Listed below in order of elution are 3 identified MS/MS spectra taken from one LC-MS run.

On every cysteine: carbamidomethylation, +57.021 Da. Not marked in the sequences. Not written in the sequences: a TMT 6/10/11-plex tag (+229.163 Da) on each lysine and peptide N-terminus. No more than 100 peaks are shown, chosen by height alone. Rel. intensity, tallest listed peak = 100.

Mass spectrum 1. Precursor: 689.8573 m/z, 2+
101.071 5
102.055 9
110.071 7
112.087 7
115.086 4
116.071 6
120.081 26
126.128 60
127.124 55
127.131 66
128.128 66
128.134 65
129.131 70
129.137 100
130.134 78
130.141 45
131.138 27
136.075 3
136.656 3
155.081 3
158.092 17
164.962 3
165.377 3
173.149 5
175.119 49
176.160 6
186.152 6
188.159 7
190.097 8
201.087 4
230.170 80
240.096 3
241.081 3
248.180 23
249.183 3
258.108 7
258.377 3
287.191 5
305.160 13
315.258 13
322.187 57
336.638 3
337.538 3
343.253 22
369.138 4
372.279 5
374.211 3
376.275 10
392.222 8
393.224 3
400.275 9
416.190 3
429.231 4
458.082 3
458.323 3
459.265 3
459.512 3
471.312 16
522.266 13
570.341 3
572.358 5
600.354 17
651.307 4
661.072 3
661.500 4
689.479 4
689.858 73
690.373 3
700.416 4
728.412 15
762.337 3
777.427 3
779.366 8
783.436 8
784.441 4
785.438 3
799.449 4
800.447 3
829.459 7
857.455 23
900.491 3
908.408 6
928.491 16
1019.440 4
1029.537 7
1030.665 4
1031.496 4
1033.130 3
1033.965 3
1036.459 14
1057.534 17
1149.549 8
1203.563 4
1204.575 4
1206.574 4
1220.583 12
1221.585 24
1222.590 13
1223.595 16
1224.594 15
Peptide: LQEQEAEFR - fairly confident
Precursor mass error: -6.6 ppm
Measured neutral mass: 1377.700 Da
Fragment assignments: immonium Q 101.071; immonium E 102.055; immonium R-NH3 112.087; immonium F 120.081; reporter ion 126.128; reporter ion 127.124; reporter ion 127.131; reporter ion 128.128; reporter ion 128.134; reporter ion 129.131; reporter ion 129.137; reporter ion 130.134; reporter ion 130.141; reporter ion 131.138; y1-NH3 158.092; y1 175.119; int(EA) 201.087; cleaved tag 230.170; int(QE-H2O) 240.096; int(QE) 258.108; y2-NH3 305.160; a1 315.258; y2 322.187; b1 343.253; b2 471.312; y4 522.266; a3 572.358; b3 600.354; y5 651.307; prec(2+) 689.858; a4 700.416; b4 728.412; y6-NH3 762.337; y6 779.366; a5 829.459; b5 857.455; a6 900.491; y7 908.408; b6 928.491; y8-NH3 1019.440; a7 1029.537; y8 1036.459; b7 1057.534

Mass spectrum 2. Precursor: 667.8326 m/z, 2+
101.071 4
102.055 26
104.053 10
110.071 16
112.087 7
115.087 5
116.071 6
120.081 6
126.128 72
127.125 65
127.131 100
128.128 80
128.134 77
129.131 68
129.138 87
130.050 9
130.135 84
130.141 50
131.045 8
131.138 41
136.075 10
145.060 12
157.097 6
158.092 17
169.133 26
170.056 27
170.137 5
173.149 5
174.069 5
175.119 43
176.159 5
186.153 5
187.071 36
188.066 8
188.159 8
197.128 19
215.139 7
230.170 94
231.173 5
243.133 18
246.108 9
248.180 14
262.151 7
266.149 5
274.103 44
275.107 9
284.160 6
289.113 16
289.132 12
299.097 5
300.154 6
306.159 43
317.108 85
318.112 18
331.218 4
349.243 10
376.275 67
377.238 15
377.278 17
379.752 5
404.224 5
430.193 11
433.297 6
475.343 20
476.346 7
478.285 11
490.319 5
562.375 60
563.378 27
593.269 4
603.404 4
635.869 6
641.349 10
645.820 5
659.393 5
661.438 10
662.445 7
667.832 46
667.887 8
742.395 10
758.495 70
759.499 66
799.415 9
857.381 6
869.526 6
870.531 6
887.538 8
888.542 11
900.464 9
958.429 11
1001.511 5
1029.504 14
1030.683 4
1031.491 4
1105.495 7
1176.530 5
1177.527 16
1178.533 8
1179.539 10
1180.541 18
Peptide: FTYTGTEMR - confident
Precursor mass error: -2.5 ppm
Measured neutral mass: 1333.651 Da
Fragment assignments: immonium E 102.055; immonium M 104.053; immonium R-NH3 112.087; immonium F 120.081; reporter ion 126.128; reporter ion 127.125; reporter ion 127.131; reporter ion 128.128; reporter ion 128.134; reporter ion 129.131; reporter ion 129.138; reporter ion 130.135; reporter ion 130.141; reporter ion 131.138; immonium Y 136.075; y1-NH3 158.092; y1 175.119; cleaved tag 230.170; cleaved tag 13C 231.173; y2-NH3 289.132; y2 306.159; a1 349.243; b1 377.238; b2 478.285; y5 593.269; b3 641.349; prec(2+) 667.832; b4 742.395; b5 799.415; y7 857.381; b6 900.464; y8 958.429; a7 1001.511; b7 1029.504

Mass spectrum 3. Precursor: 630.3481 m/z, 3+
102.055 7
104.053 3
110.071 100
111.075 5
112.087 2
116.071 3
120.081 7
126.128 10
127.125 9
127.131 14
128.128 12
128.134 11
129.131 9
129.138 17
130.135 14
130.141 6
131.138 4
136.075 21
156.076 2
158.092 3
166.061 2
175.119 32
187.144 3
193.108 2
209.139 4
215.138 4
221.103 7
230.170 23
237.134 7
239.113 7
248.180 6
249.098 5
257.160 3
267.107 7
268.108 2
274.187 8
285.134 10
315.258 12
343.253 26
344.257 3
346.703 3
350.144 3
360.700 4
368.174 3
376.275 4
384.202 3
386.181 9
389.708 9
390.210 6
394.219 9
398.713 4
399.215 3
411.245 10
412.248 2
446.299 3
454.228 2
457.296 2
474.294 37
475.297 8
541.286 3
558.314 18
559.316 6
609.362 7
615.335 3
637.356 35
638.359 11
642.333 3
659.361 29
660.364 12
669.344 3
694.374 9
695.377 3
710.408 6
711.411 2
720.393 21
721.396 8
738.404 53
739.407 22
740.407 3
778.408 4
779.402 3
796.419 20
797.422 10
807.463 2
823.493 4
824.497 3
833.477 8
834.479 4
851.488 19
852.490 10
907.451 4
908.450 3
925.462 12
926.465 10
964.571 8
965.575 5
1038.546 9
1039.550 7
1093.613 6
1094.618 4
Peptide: IMYTILEHTFHVR - confident
Precursor mass error: -0.4 ppm
Measured neutral mass: 1888.022 Da
Fragment assignments: immonium E 102.055; immonium M 104.053; immonium H 110.071; immonium H 13C 111.075; immonium R-NH3 112.087; immonium F 120.081; reporter ion 126.128; reporter ion 127.125; reporter ion 127.131; reporter ion 128.128; reporter ion 128.134; reporter ion 129.131; reporter ion 129.138; reporter ion 130.135; reporter ion 130.141; reporter ion 131.138; immonium Y 136.075; y1-NH3 158.092; y1 175.119; int(TI-CO) 187.144; int(HV-CO) 209.139; int(TI) 215.138; int(HT-H2O) 221.103; cleaved tag 230.170; int(HV) 237.134; int(HT) 239.113; int(EH-H2O) 249.098; y2-NH3 257.160; int(EH) 267.107; int(EH) 13C 268.108; y2 274.187; int(FH) 285.134; a1 315.258; b1 343.253; b1 13C 344.257; int(FHV) 384.202; int(HTF) 386.181; y6-H2O(2+) 389.708; y6-H2O(2+) 13C 390.210; y3-NH3 394.219; y6(2+) 398.713; y6(2+) 13C 399.215; y3 411.245; y3 13C 412.248; a2 446.299; y7-H2O(2+) 454.228; b2 474.294; b2 13C 475.297; y4-NH3 541.286; y4 558.314; y4 13C 559.316; a3 609.362; b3 637.356; b3 13C 638.359; y5-NH3 642.333; y5 659.361; y5 13C 660.364; a4 710.408; a4 13C 711.411; b4-H2O 720.393; b4-H2O 13C 721.396; b4 738.404; b4 13C 739.407; b4 13C2 740.407; y6-H2O 778.408; y6 796.419; y6 13C 797.422; a5 823.493; a5 13C 824.497; b5-H2O 833.477; b5-H2O 13C 834.479; b5 851.488; b5 13C 852.490; y7-H2O 907.451; y7-H2O 13C 908.450; y7 925.462; y7 13C 926.465; b6 964.571; b6 13C 965.575; y8 1038.546; y8 13C 1039.550; b7 1093.613; b7 13C 1094.618

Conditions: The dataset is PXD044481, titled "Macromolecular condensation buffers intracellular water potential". The sample material stems from Mus musculus. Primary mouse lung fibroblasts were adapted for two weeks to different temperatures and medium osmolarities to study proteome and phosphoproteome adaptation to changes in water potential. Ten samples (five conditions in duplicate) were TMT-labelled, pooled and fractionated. Conditions of this sample: material: primary lung fibroblasts; tmt channels: control, hypoosmotic, hyperosmotic, low temperature, high temperature (duplicates) mixed in one run. The digesting enzyme was trypsin. Mass spectrometer: Q Exactive. Fragmentation method: HCD.